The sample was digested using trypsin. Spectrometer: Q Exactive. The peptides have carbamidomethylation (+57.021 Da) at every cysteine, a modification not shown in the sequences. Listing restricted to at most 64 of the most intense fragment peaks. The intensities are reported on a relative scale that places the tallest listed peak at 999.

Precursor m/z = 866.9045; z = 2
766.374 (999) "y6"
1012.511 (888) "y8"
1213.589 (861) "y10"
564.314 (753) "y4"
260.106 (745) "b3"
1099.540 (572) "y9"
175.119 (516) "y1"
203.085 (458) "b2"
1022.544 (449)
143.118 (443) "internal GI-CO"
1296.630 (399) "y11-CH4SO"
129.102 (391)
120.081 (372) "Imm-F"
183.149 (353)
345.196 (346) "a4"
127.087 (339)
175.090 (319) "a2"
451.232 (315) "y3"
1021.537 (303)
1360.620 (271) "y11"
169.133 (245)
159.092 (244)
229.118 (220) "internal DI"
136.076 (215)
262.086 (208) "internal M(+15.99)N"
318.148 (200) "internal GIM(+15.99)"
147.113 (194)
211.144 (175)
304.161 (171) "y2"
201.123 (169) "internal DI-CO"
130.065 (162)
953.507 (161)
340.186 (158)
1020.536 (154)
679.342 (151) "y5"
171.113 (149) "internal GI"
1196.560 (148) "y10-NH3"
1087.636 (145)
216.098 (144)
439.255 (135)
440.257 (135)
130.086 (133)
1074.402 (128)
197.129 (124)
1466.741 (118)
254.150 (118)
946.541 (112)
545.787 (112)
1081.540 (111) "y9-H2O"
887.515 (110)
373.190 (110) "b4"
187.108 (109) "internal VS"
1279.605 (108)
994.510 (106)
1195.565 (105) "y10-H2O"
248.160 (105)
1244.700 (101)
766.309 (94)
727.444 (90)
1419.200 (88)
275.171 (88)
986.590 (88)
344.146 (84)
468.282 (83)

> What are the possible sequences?
AMGIM(+15.99)NSFVSDIFER
Confidence: 0.99
Runners-up: none close

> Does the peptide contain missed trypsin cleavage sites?
Missed cleavages: none.